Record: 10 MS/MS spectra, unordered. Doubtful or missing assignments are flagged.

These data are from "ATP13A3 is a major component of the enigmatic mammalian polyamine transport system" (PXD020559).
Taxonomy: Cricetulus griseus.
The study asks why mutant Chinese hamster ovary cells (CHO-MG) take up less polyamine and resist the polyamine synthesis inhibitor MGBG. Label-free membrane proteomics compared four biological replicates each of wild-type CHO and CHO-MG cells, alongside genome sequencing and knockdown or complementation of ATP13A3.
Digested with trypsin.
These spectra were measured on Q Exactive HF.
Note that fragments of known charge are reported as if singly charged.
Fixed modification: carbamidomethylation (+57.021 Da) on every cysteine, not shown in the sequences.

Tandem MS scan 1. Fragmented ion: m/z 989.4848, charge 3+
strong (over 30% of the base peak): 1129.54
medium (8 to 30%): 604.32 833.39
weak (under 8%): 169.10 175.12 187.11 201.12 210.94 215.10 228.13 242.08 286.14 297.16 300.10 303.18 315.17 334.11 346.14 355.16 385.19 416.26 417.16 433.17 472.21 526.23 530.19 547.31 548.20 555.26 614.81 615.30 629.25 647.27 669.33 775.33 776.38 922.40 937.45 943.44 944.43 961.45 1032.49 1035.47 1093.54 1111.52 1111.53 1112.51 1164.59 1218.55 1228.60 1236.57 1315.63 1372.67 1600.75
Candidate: DVSDM(+15.99)VQFINSILDGSVPAQGGDGMLQR with an M+1 precursor, probability 0.75 or DVSDM(+15.99)VQFIN(+0.98)SILDGSVPAQGGDGMLQR, probability 0.05 or DVSDMVQFINSILDGSVP(+15.99)AQGGDGMLQR with an M+1 precursor, probability 0.05
Fragment ions for the leading candidate:
169.10  internal-PA
175.12  y(1)
187.11  a(2)
201.12  internal-SI
215.10  b(2)
228.13  internal-VQ
297.16  internal-PAQ
303.18  y(2)
315.17  internal-INS
416.26  y(3)
417.16  b(4)
526.23  internal-PAQGGD
547.31  y(4)
604.32  y(5)
614.81  y(12)^2
776.38  y(7)
833.39  y(8)
943.44  y(9)-H2O
944.43  y(9)-NH3
961.45  y(9)
1032.49  y(10)
1111.53  y(11)-H2O
1112.51  y(11)-NH3
1129.54  y(11)
1228.60  y(12)
1315.63  y(13)
1372.67  y(14)

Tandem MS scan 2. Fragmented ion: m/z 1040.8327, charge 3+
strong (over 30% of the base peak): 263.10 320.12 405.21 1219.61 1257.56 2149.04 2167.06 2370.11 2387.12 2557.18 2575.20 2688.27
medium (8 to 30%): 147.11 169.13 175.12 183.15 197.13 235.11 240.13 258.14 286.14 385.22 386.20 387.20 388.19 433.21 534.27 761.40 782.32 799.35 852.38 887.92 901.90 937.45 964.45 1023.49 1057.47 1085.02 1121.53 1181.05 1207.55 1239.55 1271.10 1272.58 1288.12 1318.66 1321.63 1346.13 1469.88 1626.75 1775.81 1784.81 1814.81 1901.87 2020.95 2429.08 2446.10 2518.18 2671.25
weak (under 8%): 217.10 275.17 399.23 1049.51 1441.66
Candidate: no reliable match

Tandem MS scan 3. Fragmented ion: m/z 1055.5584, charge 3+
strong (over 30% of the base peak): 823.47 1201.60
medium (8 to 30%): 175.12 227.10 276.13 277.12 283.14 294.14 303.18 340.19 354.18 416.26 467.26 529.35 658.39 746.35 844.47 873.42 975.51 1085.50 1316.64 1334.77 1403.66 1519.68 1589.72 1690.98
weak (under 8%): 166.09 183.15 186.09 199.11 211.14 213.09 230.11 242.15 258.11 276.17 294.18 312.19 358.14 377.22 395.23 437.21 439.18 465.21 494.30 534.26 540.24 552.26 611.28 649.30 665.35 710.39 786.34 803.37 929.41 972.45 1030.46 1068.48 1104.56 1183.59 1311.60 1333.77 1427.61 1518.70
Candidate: KVEPGQAIPLTTVPGQGPPPGGQPDPELLQF, probability 0.60
Fragment ions:
166.09  y(1)
211.14  b(2)-NH3
276.13  y(2)-H2O
277.12  y(2)-NH3
283.14  internal-PGQ
294.14  y(2)
294.18  internal-PLT-H2O
312.19  internal-PLT
340.19  b(3)-NH3
354.18  internal-PGQA
437.21  internal-PGQGP
439.18  internal-PDPE
467.26  internal-PGQAI
534.26  internal-PGQGPP
665.35  internal-PDPELL
710.39  b(7)
823.47  b(8)
1334.77  b(13)

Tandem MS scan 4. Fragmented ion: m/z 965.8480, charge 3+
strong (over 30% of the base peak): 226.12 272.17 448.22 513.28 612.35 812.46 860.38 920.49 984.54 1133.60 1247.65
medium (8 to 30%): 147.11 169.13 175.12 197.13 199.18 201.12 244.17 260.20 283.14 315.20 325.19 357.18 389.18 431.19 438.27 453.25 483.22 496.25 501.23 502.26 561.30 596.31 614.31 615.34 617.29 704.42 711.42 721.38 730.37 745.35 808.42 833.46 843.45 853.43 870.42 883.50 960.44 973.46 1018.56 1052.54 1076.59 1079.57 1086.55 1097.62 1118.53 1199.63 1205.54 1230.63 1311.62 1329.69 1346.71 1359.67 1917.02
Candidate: LLPQYLDQDLYSVVNGGVSETTELLK with an M+1 precursor, probability 0.90
Modifications: none | Elemental formula: C130H208N30O44 | Residues whose order the peaks leave open: L1-Y5, L6-D7, Q8-D9, Y11-V13, G17-V18, T21-L24
Fragment ions:
147.11  y(1)
199.18  a(2)
260.20  y(2)
357.18  internal-LDQ
389.18  internal-PQY
615.34  b(5)
617.29  internal-PQYLD
704.42  y(6)
711.42  b(6)-NH3
745.35  internal-PQYLDQ
833.46  y(7)
843.45  b(7)
920.49  y(8)
1076.59  y(10)
1086.55  b(9)
1133.60  y(11)
1199.63  b(10)
1230.63  y(12)-NH3
1247.65  y(12)
1329.69  y(13)-NH3
1346.71  y(13)

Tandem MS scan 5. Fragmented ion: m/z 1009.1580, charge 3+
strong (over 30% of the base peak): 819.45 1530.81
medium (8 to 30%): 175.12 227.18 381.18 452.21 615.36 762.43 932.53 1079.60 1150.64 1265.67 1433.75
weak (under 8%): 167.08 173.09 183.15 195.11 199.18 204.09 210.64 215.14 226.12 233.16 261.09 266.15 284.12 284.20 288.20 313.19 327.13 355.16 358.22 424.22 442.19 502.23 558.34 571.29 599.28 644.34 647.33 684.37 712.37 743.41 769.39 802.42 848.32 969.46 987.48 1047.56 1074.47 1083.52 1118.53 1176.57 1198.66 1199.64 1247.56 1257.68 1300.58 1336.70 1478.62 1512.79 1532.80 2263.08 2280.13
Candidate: IIMIGDGATDM(+15.99)EACPPADAFIGFGGNVIR with an M+1 precursor, probability 0.85
Modifications: oxidation on M11 | Elemental formula: C131H206N34O42S3 | Residues whose order the peaks leave open: I4-D10, M11-C14, G25-V27
Fragment ions:
173.09  internal-AT
175.12  y(1)
195.11  internal-PP
199.18  a(2)
227.18  b(2)
266.15  internal-PPA
284.12  internal-PAD
288.20  y(2)
355.16  internal-PADA
358.22  b(3)
381.18  internal-PPAD
452.21  internal-PPADA
502.23  internal-PADAF
558.34  y(5)
615.36  y(6)
762.43  y(7)
802.42  y(8)-NH3
819.45  y(8)
932.53  y(9)
987.48  b(10)
1079.60  y(10)
1150.64  y(11)
1265.67  y(12)
1336.70  y(13)
1433.75  y(14)
1512.79  y(15)-H2O
1530.81  y(15)

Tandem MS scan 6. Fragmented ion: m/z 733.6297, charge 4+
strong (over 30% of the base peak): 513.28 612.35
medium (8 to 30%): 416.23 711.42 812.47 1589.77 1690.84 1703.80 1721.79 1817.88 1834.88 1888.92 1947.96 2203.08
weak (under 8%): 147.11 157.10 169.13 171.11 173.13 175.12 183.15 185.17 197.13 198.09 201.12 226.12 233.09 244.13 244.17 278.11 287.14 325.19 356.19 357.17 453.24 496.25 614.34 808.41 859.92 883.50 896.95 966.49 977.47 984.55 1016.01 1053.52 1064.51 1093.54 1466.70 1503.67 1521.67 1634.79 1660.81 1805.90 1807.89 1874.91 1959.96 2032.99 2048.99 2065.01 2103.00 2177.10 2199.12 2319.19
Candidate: VGSAADIPINISETDLSLLTATVVPPSGR + a calcium ion in place of two protons (+37.947 Da) (site open), probability 0.90
Fragment ions:
157.10  b(2)
169.13  internal-VP-CO
173.13  internal-IS-CO
175.12  y(1)
197.13  internal-VP
201.12  internal-IS
226.12  b(3)-H2O
244.13  b(3)
287.14  internal-GSAA
325.19  internal-PIN
416.23  y(4)
496.25  y(5)-NH3
513.28  y(5)
612.35  y(6)
711.42  y(7)
812.47  y(8)
883.50  y(9)
984.55  y(10)
1503.67  b(15)-H2O
1521.67  b(15)
1703.80  b(17)-H2O
1721.79  b(17)
1834.88  b(18)
1947.96  b(19)
2048.99  b(20)
2103.00  b(21)-NH3
2203.08  b(22)-H2O

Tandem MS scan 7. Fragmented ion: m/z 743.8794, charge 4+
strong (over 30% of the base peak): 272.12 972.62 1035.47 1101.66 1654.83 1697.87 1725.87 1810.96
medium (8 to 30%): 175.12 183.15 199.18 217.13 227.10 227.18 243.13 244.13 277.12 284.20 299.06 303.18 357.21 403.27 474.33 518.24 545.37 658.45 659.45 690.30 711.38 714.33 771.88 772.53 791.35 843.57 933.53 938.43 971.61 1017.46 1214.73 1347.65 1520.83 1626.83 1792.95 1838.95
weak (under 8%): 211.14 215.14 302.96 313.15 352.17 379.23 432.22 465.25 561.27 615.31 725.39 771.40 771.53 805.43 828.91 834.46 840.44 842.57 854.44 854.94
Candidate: EFLPILQEEPLPPLALVPFTEEEQR and a calcium ion in place of two protons (+37.947 Da), position not fixed by the fragments, probability 0.90
Fragment ions:
175.12  y(1)
277.12  b(2)
284.20  internal-ALV
303.18  y(2)
379.23  internal-PPLA
432.22  y(3)
518.24  y(8)^2
561.27  y(4)
615.31  y(10)-H2O^2
690.30  y(5)
791.35  y(6)
938.43  y(7)
1017.46  y(8)-H2O
1035.47  y(8)
1347.65  b(11)
1626.83  a(14)
1654.83  b(14)
1697.87  a(15)
1725.87  b(15)
1810.96  a(16)
1838.95  b(16)

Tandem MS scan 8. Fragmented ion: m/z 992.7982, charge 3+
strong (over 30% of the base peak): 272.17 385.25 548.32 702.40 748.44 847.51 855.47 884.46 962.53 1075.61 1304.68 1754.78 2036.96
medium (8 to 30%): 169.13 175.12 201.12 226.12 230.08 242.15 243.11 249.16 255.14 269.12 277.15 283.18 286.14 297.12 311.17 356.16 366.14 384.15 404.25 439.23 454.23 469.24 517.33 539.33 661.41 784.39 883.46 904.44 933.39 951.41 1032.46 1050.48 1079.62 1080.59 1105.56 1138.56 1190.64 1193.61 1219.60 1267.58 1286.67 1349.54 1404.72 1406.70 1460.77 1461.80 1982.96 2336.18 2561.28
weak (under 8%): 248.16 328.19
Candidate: YIQGTGSDEVDDSM(+15.99)GVNDIDVSLYIPR with an M+2 precursor, probability 0.99
Modifications: oxidation on M14 | Elemental formula: C126H196N32O49S | Residues whose order the peaks leave open: Y1-I2, Q3-E9, D11-M14, G15-V16
Fragment ions:
175.12  y(1)
201.12  internal-SL
230.08  internal-ND
242.15  internal-IQ
249.16  a(2)
255.14  y(2)-NH3
272.17  y(2)
277.15  b(2)
385.25  y(3)
548.32  y(4)
661.41  y(5)
748.44  y(6)
847.51  y(7)
933.39  b(9)-H2O
951.41  b(9)
962.53  y(8)
1032.46  b(10)-H2O
1050.48  b(10)
1075.61  y(9)
1190.64  y(10)
1286.67  y(11)-H2O
1304.68  y(11)
1349.54  b(13)-H2O
1460.77  y(13)

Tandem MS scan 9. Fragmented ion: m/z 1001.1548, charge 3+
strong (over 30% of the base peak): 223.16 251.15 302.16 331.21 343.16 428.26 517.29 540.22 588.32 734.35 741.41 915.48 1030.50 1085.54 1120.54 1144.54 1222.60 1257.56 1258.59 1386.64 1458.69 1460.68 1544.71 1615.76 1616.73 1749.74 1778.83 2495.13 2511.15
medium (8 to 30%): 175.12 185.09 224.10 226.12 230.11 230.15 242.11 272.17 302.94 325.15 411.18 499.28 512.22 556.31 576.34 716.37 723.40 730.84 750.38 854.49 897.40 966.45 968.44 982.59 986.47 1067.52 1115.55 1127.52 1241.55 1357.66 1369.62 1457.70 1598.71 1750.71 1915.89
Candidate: ASTTKPDDLGVHYASAQNNDAQQAWGVR with an M+1 precursor, probability 0.90
Modifications: none | Elemental formula: C127H194N40O45 | Residues whose order the peaks leave open: A1-G10, A21-Q22, G26-V27
Fragment ions:
175.12  y(1)
230.11  internal-ASA
230.15  internal-TK
242.11  b(3)-H2O
331.21  y(3)
343.16  b(4)-H2O
517.29  y(4)
588.32  y(5)
716.37  y(6)
915.48  y(8)
986.47  b(10)
1030.50  y(9)
1067.52  b(11)-H2O
1085.54  b(11)
1127.52  y(10)-NH3
1144.54  y(10)
1222.60  b(12)
1241.55  y(11)-NH3
1258.59  y(11)
1369.62  y(12)-NH3
1386.64  y(12)
1457.70  y(13)
1544.71  y(14)
1598.71  y(15)-NH3
1615.76  y(15)
1778.83  y(16)
1915.89  y(17)
2495.13  y(23)-NH3

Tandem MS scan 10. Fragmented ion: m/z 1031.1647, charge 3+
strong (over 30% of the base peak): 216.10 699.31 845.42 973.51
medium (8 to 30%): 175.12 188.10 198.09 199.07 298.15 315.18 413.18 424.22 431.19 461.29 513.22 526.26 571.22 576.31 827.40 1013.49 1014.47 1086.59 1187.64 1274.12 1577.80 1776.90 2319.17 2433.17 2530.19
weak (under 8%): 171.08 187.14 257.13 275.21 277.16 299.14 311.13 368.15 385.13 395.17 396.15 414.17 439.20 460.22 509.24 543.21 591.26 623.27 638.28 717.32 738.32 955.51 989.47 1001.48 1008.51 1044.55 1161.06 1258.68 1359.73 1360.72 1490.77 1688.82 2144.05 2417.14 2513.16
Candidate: NTNTINNGTQQQAQSMTATIKPGDDWKK with an M+1 precursor, probability 0.55 or NTNTINN(+0.98)GTQQQAQSMTATIKPGDDWKK, probability 0.35 or NTNTIN(+0.98)NGTQQQAQSMTATIKPGDDWKK, probability 0.05
The extra dalton could be deamidation or an isotope peak.
Fragment ions for the leading candidate:
188.10  a(2)
198.09  b(2)-H2O
199.07  b(2)-NH3
216.10  b(2)
257.13  internal-QQ
275.21  y(2)
315.18  internal-WK
385.13  internal-PGDD
413.18  b(4)-H2O
431.19  b(4)
461.29  y(3)
526.26  b(5)-H2O
571.22  internal-PGDDW
576.31  y(4)
699.31  internal-PGDDWK
827.40  y(7)-H2O
845.42  y(7)
955.51  y(8)-H2O
973.51  y(8)
1086.59  y(9)
1187.64  y(10)
1258.68  y(11)
1274.12  y(23)^2
1359.73  y(12)
1490.77  y(13)
1577.80  y(14)
1688.82  y(15)-NH3
1776.90  y(16)
2144.05  y(19)-NH3
2433.17  y(22)
2530.19  y(23)-NH3